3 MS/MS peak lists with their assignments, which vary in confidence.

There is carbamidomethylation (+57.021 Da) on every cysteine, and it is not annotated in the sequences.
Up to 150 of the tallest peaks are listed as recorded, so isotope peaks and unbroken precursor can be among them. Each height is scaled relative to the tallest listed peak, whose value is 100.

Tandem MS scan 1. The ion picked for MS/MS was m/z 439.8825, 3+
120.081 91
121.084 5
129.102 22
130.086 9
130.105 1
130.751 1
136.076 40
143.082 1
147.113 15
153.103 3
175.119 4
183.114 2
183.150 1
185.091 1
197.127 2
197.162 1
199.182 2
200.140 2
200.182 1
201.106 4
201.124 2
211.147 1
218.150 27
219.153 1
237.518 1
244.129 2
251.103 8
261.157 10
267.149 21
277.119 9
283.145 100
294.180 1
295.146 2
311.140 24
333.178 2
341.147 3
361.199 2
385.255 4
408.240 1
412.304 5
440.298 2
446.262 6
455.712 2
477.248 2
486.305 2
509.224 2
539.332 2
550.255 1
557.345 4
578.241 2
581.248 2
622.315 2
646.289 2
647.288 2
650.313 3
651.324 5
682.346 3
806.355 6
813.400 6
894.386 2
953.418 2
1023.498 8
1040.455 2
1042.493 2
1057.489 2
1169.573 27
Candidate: no confident match
Observed mass: 1316.626 Da

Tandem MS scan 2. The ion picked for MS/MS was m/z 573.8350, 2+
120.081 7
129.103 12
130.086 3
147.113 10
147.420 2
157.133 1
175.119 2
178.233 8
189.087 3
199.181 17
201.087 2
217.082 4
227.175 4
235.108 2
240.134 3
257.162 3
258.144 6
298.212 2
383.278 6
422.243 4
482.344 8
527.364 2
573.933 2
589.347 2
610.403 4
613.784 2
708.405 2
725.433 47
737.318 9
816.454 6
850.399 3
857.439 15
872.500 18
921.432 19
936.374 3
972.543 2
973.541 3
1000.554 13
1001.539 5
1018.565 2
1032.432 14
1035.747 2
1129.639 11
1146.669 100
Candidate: RLIVQDFQK - good, 90%
Modified residues: none
Precursor error: -0.2 ppm
Bond coverage: 6 of 8
Observed mass: 1145.655 Da
Fragment ions: [(147.113, "y(1)+"), (422.243, "y(3)+"), (383.278, "b(3)+"), (482.344, "b(4)+"), (610.403, "b(5)+"), (725.433, "b(6)+"), (872.500, "b(7)+"), (1000.554, "b(8)+"), (129.103, "y(1)-H2O+"), (130.086, "y(1)-NH3+"), (257.162, "y(2)-H2O+"), (258.144, "y(2)-NH3+"), (972.543, "y(8)-H2O+"), (973.541, "y(8)-NH3+"), (708.405, "b(6)-NH3+"), (1146.669, "prec+"), (120.081, "Imm-F")]

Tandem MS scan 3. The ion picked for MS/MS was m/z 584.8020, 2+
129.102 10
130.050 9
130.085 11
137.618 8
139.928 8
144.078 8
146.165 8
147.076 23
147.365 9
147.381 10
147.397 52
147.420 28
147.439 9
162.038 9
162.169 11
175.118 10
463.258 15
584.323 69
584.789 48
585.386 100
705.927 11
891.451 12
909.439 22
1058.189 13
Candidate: no reliable match
Observed mass: 1167.589 Da

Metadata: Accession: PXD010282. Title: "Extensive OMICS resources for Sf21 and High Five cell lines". The study's record names Spodoptera frugiperda and Trichoplusia ni. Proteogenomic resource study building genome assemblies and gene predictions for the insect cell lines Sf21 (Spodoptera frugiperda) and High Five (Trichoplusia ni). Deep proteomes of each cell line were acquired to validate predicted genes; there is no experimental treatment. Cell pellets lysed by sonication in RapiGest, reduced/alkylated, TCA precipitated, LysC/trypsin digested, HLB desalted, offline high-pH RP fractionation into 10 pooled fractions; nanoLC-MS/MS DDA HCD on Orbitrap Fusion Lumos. The digest was prepared with trypsin. Fragment peaks have been charge-reduced to 1+ wherever their charge could be determined.